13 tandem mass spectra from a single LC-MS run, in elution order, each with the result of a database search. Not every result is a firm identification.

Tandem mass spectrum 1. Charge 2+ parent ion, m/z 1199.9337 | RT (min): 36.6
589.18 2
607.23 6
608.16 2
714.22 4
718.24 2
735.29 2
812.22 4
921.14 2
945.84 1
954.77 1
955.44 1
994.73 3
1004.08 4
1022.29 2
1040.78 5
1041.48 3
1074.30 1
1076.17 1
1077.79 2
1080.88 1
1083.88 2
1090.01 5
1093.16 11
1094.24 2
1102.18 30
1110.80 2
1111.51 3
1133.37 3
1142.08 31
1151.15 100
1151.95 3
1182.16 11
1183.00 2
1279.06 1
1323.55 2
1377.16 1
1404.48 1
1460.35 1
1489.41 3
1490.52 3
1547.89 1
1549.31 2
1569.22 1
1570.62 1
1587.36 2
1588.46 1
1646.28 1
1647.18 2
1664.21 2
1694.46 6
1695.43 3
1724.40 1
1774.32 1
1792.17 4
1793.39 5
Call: YGGDS(ph)DHPS(ph)DGETSVQPMMTK (confidence 95%)
Calculated mass: 2397.8532 Da; Explained intensity: 55%; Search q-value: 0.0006; From protein: Microprocessor complex subunit DGCR8 (Dgcr8, Q9EQM6); Protein's organism: Mus musculus; Residues the ladder does not order: Y1-G2, G3-D4, S5-H7, P8-E12, T13-Q16, P17-K21
Marked peaks:
607.23 → y5
608.16 → y5 13C
714.22 → b7-H3PO4
718.24 → y6-NH3
812.22 → b7
1004.08 → y17++
1022.29 → y9
1040.78 → y19-H3PO4++
1090.01 → y19++
1093.16 → b10-H3PO4
1094.24 → b10-H3PO4 13C
1133.37 → y10-H2O
1151.15 → parent-H3PO4++
1489.41 → y14-H3PO4
1694.46 → b16-H3PO4
1695.43 → b16-H3PO4 13C

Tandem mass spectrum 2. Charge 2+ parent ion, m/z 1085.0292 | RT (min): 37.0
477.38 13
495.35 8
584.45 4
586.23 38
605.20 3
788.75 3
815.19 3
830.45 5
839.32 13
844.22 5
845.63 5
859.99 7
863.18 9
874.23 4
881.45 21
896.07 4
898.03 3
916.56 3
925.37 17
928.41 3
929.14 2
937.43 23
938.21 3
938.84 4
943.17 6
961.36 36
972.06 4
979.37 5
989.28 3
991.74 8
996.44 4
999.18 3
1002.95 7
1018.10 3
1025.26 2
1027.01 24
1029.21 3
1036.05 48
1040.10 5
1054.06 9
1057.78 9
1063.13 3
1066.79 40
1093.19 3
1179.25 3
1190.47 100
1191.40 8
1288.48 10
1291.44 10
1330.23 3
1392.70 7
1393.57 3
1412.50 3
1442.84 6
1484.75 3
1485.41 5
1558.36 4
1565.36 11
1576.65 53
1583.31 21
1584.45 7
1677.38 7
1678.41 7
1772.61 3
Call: GAS(ph)PVTPSTTPPPPTDPQLTK (confidence 95%)
Calculated mass: 2168.0402 Da; Explained intensity: 60%; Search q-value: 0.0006; From protein: Centrosomal protein of 170 kDa protein B (Cep170b, Q80U49); Protein's organism: Mus musculus; Residues the ladder does not order: G1-S3, P4-V5, P7-S8, P13-D16, P17-K21
Marked peaks:
495.35 → b6-H3PO4
586.23 → y5
788.75 → y15++
839.32 → y16++
881.45 → b10-H3PO4 or y8-H2O
937.43 → y18++
961.36 → b10-H2O
972.06 → y19-H3PO4++
996.44 → y9
1036.05 → parent-H3PO4++
1190.47 → y11
1191.40 → y11 13C
1291.44 → y12
1392.70 → y13
1393.57 → y13 13C
1485.41 → b16-H3PO4
1565.36 → b16-H2O
1576.65 → y15
1583.31 → b16
1584.45 → b16 13C

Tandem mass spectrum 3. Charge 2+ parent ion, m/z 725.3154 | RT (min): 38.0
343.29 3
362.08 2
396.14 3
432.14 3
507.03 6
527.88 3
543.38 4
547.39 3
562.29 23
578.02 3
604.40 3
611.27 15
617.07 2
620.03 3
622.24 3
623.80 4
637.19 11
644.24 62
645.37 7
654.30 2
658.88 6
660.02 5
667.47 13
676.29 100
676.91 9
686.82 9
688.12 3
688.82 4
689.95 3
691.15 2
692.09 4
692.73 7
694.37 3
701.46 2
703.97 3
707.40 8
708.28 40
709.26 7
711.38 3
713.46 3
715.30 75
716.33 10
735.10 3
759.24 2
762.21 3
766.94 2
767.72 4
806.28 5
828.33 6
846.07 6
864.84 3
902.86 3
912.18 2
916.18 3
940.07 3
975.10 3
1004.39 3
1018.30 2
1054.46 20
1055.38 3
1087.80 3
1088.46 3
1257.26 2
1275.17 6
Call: DLS(ph)PELAPDEGAR (confidence 99%)
Calculated mass: 1448.6185 Da; Explained intensity: 67%; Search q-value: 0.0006; From protein: Bromo adjacent homology domain-containing 1 protein (Bahd1, Q497V6); Protein's organism: Mus musculus; Residues the ladder does not order: D1-L2, P4-E5, P8-D9, E10-R13
Marked peaks:
396.14 → b3
432.14 → y4
562.29 → y11-H3PO4++
611.27 → y11++
622.24 → b5
637.19 → b6-H3PO4
644.24 → y6
645.37 → y6 13C
676.29 → parent-H3PO4++
708.28 → b7-H3PO4
709.26 → b7-H3PO4 13C
715.30 → y7
806.28 → b7
828.33 → y8
1018.30 → b9
1054.46 → y10
1055.38 → y10 13C

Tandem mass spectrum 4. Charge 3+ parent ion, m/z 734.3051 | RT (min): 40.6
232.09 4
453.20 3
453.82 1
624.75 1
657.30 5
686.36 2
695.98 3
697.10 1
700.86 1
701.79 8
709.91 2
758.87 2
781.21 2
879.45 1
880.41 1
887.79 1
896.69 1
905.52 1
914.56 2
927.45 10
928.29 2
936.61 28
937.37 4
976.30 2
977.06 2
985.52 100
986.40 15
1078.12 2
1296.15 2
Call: unassigned

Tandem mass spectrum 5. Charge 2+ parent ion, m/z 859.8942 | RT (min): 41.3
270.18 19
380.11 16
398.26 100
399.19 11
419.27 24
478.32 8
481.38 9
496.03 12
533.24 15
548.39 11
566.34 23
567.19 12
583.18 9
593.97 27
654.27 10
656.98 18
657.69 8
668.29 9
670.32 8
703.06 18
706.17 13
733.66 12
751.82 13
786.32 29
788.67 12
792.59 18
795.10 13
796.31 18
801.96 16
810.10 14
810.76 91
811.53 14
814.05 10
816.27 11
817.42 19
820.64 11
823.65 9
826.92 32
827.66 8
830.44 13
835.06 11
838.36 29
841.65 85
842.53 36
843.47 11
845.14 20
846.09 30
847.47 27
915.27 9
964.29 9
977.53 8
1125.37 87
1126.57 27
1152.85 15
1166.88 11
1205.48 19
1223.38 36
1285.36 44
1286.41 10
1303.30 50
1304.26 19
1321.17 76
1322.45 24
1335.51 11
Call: TDS(ph)PLPLEEASTPPGK (confidence 95%)
Calculated mass: 1717.7812 Da; Explained intensity: 46%; From protein: Transmembrane protein 115 (Tmem115, Q9WUH1); Protein's organism: Mus musculus; Residues the ladder does not order: T1-D2, P4-L5, P6-L7, A10-T12, P13-K16
Marked peaks:
380.11 → y4-H2O
398.26 → y4
399.19 → y4 13C
496.03 → b5-H3PO4
593.97 → b5
656.98 → y7
668.29 → y13++
706.17 → b7-H3PO4
751.82 → y14++
786.32 → y8
810.76 → parent-H3PO4++
915.27 → y9
964.29 → b9-H3PO4
1125.37 → y11
1126.57 → y11 13C
1223.38 → b12-H3PO4
1303.30 → b12-H2O
1304.26 → b12-H2O 13C
1321.17 → b12
1335.51 → y13

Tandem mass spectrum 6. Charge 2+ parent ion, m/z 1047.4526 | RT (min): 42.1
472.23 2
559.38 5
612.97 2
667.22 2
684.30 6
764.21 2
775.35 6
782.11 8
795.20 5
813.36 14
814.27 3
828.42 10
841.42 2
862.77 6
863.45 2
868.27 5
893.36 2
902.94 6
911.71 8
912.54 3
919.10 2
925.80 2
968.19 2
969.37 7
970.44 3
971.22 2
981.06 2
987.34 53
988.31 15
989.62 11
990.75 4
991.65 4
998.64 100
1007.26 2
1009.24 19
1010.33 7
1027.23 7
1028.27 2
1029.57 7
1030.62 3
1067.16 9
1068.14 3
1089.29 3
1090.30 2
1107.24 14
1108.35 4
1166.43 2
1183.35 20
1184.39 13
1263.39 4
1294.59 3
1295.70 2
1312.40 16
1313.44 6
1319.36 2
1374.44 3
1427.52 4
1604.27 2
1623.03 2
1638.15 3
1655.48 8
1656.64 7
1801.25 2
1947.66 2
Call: ASLS(ph)PMDEPVPDSESPVEK (confidence 95%)
Calculated mass: 2092.8912 Da; Explained intensity: 79%; From protein: Microtubule-associated protein 1B (Map1b, P14873); Protein's organism: Mus musculus; Residues the ladder does not order: A1-S2, P5-M6, P9-V10, P11-D12, S13-E14, P16-E18
Marked peaks:
472.23 → y4
559.38 → y5
667.22 → b6
684.30 → b7-H3PO4
764.21 → b7-H2O
775.35 → y7
782.11 → b7
813.36 → b8-H3PO4
814.27 → b8-H3PO4 13C
828.42 → y15++
862.77 → y16-H3PO4++
911.71 → y16++
968.19 → y17++
969.37 → y9-H2O
970.44 → y9-H2O 13C
987.34 → y9
988.31 → y9 13C
998.64 → parent-H3PO4++
1009.24 → b10-H3PO4
1010.33 → b10-H3PO4 13C
1089.29 → b10-H2O
1107.24 → b10
1108.35 → b10 13C
1166.43 → y11-NH3
1183.35 → y11
1184.39 → y11 13C
1294.59 → y12-H2O
1295.70 → y12-H2O 13C
1312.40 → y12
1313.44 → y12 13C
1319.36 → b12
1427.52 → y13
1655.48 → y15
1656.64 → y15 13C
1947.66 → b18

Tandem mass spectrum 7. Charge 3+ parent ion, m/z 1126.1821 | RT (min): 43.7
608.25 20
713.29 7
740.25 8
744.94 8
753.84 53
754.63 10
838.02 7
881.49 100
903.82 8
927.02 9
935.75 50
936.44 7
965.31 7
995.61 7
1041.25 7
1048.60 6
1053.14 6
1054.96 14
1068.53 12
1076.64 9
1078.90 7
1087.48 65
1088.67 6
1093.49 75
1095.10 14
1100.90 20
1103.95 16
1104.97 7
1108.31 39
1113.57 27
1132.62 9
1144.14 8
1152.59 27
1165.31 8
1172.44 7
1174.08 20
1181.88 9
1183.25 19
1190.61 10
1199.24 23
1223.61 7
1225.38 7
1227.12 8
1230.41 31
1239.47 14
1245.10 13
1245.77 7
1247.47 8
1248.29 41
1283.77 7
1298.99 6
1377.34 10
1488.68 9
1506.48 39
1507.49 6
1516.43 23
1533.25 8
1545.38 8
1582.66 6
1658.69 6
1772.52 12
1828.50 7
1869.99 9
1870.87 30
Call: (ac)-ATKNS(ph)PS(ph)PKPMGTAQGDPGEAGTLPAPEAAGIR (confidence 70%) or (ac)-AT(ph)KNSPS(ph)PKPMGTAQGDPGEAGTLPAPEAAGIR (confidence 10%) or (ac)-AT(ph)KNS(ph)PSPKPMGTAQGDPGEAGTLPAPEAAGIR (confidence 10%)
From protein: Actin-like protein 7B (Actl7b, Q9QY83); Protein's organism: Mus musculus
Marked peaks (first sequence):
713.29 → y7
744.94 → y16-H2O++
753.84 → y16++
881.49 → y9
903.82 → y19++
927.02 → b17-H2O++
935.75 → b17++ or b18-H3PO4++
1054.96 → y31+++
1068.53 → b20-H2O++ or b32+++
1093.49 → parent-H3PO4+++
1103.95 → b21-H2O++
1132.62 → y24++ or b22-H2O++
1152.59 → y12
1183.25 → b23-H2O++
1223.61 → y13
1239.47 → b24-H2O++
1245.10 → y26++
1248.29 → b25-H3PO4++ or b24++
1283.77 → b26-H3PO4++
1377.34 → y28++
1516.43 → b30++
1545.38 → b31++
1870.87 → b17

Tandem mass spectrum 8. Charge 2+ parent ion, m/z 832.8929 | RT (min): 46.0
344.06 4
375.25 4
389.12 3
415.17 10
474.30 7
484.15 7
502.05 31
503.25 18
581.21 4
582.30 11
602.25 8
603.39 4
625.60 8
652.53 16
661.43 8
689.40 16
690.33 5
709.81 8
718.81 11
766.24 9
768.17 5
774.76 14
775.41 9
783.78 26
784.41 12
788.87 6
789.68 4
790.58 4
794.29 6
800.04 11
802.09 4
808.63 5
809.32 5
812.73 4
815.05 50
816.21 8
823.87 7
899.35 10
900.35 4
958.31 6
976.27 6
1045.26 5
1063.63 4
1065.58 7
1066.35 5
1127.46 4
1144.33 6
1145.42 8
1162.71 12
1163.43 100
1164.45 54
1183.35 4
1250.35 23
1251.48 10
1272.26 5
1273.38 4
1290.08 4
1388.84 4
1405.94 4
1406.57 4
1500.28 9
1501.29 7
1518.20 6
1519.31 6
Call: DIDASPS(ph)PLSVQDLK (confidence 99%)
Calculated mass: 1663.7706 Da; Explained intensity: 67%; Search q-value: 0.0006; From protein: SURP and G-patch domain-containing protein 1 (Sugp1, Q8CH02); Protein's organism: Mus musculus; Residues the ladder does not order: P6-S7, P8-L9, D13-K15
Marked peaks:
344.06 → b3
375.25 → y3
415.17 → b4
474.30 → a5
484.15 → b5-H2O
502.05 → b5
581.21 → b6-H2O
582.30 → y10++ or b6-NH3
602.25 → y5
603.39 → y5 13C
625.60 → y11++
652.53 → y12-H2O++
661.43 → y12++
689.40 → y6
690.33 → y6 13C
709.81 → y13-H2O++
718.81 → y13++
766.24 → b7
775.41 → y14++
783.78 → parent-H3PO4++
823.87 → parent-H2O++
899.35 → y8
900.35 → y8 13C
958.31 → b9-H2O
976.27 → b9
1045.26 → b10-H2O
1065.58 → y10-H3PO4
1144.33 → b11-H2O
1145.42 → y10-H2O or b11-NH3
1162.71 → b11
1163.43 → y10
1164.45 → y10 13C
1250.35 → y11
1251.48 → y11 13C

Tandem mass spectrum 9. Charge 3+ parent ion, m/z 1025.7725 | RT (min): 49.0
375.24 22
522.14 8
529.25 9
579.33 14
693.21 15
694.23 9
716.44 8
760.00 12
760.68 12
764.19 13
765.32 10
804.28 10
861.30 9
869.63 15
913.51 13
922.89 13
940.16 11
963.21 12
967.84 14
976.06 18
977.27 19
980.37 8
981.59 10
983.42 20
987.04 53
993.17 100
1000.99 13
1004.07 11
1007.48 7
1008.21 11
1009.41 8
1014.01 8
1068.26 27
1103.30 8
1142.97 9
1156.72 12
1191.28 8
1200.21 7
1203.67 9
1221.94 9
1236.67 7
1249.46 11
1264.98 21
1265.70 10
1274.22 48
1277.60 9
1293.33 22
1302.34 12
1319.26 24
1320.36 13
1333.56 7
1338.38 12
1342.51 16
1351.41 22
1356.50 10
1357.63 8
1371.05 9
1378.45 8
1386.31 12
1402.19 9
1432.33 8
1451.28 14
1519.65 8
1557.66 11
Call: ESLAQGPDAATADELSSLGS(ph)DSEANGFAER (confidence 55%) or ESLAQGPDAATADELSSLGSDS(ph)EANGFAER (confidence 20%) or ESLAQGPDAATADELSS(ph)LGSDSEANGFAER (confidence 10%)
From protein: TBC1 domain family member 10A (Tbc1d10a, P58802); Protein's organism: Mus musculus
Marked peaks (first sequence):
375.24 → y3
522.14 → y4
529.25 → b5
579.33 → y5
693.21 → y6
764.19 → y7
804.28 → y15++
980.37 → y9
993.17 → parent-H3PO4+++
1068.26 → y20++
1142.97 → b24-H3PO4++
1156.72 → b23++
1200.21 → b25-H3PO4++
1236.67 → y24-H2O++
1249.46 → b25++
1274.22 → y25++
1277.60 → b26++
1302.34 → b27-H3PO4++ or y12-NH3
1319.26 → y12
1320.36 → y12 13C
1338.38 → y26++ or b14-H2O
1351.41 → b27++
1356.50 → b14
1357.63 → b14 13C
1402.19 → b29-H3PO4++
1432.33 → y13
1451.28 → b29++
1519.65 → y14

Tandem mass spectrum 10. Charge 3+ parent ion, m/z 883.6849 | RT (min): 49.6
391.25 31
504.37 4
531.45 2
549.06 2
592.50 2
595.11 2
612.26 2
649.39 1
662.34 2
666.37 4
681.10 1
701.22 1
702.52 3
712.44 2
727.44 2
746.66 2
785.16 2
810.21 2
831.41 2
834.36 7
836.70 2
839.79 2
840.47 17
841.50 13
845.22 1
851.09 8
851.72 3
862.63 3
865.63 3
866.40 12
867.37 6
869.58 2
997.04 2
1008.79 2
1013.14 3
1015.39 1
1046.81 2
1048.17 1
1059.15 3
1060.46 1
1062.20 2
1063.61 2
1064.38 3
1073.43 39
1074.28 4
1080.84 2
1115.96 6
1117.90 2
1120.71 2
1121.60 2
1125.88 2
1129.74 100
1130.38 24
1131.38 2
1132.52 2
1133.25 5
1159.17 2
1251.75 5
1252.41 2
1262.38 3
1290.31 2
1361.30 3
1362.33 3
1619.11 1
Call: YGVYEDENYEVES(ph)DDEEIPFK (confidence 90%)
Calculated mass: 2648.0367 Da; Explained intensity: 59%; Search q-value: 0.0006; From protein: RING finger protein 113A (Rnf113a2, Q9D7A3); Protein's organism: Mus musculus; Residues the ladder does not order: Y1-N8, E12-E16, P19-F20
Marked peaks:
391.25 → y3
504.37 → y4
531.45 → y9-H3PO4++
840.47 → y13++
851.09 → parent-H3PO4+++
1008.79 → b16++
1064.38 → b17-H2O++
1073.43 → b17++
1129.74 → b18++
1133.25 → b9
1251.75 → b20++
1262.38 → b10
1361.30 → b11
1362.33 → b11 13C

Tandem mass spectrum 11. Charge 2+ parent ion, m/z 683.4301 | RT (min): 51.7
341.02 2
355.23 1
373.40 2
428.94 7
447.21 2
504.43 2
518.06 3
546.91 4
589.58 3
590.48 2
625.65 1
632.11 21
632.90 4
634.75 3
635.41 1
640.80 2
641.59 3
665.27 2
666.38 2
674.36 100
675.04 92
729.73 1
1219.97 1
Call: unknown

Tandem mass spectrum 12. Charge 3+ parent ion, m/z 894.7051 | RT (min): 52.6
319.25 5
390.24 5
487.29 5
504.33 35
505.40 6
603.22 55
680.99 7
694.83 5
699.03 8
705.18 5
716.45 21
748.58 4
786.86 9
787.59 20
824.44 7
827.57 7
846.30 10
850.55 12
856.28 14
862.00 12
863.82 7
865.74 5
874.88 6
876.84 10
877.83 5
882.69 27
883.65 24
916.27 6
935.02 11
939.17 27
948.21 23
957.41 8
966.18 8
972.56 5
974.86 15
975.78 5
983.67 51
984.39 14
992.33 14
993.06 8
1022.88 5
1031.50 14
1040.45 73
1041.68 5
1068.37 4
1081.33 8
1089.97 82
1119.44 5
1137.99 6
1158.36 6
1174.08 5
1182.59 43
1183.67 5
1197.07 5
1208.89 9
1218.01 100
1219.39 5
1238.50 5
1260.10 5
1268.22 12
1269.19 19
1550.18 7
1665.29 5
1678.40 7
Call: MSDS(ph)PTPC(cam)SGSSFEDTEALVNAATK (confidence 70%) or MSDSPT(ph)PC(cam)SGSSFEDTEALVNAATK (confidence 15%) or MS(ph)DSPTPC(cam)SGSSFEDTEALVNAATK (confidence 10%)
From protein: Transforming acidic coiled-coil-containing protein 2 (Tacc2, Q9JJG0); Protein's organism: Mus musculus
Marked peaks (first sequence):
319.25 → y3
390.24 → y4
487.29 → y5-NH3
504.33 → y5
505.40 → y5 13C
603.22 → y6
699.03 → b6
705.18 → y13++
716.45 → y7
748.58 → y14++
787.59 → y8
824.44 → b15-H2O++
862.00 → parent-H3PO4+++
863.82 → y17++
874.88 → b16-H2O++
935.02 → b18-H3PO4++ or y18-H2O++
948.21 → b17++
974.86 → b18-H2O++
983.67 → b18++ or y19-H2O++
992.33 → y19++
1031.50 → b19-H2O++
1040.45 → b19++
1089.97 → b20++
1137.99 → b21-H2O++
1182.59 → b22++
1208.89 → b23-H2O++
1218.01 → b23++

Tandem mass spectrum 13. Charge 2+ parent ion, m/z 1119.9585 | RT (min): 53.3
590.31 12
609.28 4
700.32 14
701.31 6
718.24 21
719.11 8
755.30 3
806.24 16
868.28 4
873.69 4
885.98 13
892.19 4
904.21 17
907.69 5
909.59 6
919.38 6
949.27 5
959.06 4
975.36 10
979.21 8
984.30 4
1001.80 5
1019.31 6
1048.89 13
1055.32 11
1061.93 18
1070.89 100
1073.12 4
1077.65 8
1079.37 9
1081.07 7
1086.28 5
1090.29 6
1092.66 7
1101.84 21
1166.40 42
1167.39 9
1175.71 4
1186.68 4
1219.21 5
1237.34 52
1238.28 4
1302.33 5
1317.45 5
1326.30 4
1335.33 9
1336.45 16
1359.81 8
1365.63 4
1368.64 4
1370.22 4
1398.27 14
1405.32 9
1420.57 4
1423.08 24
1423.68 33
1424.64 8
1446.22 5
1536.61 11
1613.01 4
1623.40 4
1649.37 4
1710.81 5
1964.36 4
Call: SNS(ph)C(cam)SSISVASC(cam)ISEWEQK (confidence 50%) or S(ph)NSC(cam)SSISVASC(cam)ISEWEQK (confidence 40%) or SNSC(cam)S(ph)SISVASC(cam)ISEWEQK (confidence 5%)
From protein: Kinesin-like protein KIF23 (Kif23, E9Q5G3); Protein's organism: Mus musculus
Marked peaks (first sequence):
590.31 → y4
718.24 → b7-H3PO4
806.24 → y6
885.98 → b8-NH3
904.21 → b9-H3PO4
919.38 → y7
975.36 → b10-H3PO4
984.30 → b9-H2O
1019.31 → y17++
1055.32 → b10-H2O
1070.89 → parent-H3PO4++
1073.12 → b10
1079.37 → y8
1166.40 → y9
1167.39 → y9 13C
1237.34 → y10
1238.28 → y10 13C
1302.33 → b12-H2O
1335.33 → b13-H3PO4
1336.45 → y11
1423.68 → y12
1424.64 → y12 13C
1536.61 → y13
1649.37 → b15
1710.81 → y15

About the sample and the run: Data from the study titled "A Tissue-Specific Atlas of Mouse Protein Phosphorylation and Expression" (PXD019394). Biological source: Mus musculus. Sample details: run type: fraction series; material: testis; extract: phosphopeptides, SCX-IMAC enrichment; fraction: 3. The proteins had been digested by trypsin. Instrument used: LTQ Orbitrap. Fragmentation used: CID. Low-resolution MS/MS; allow 0.5 m/z on fragment masses.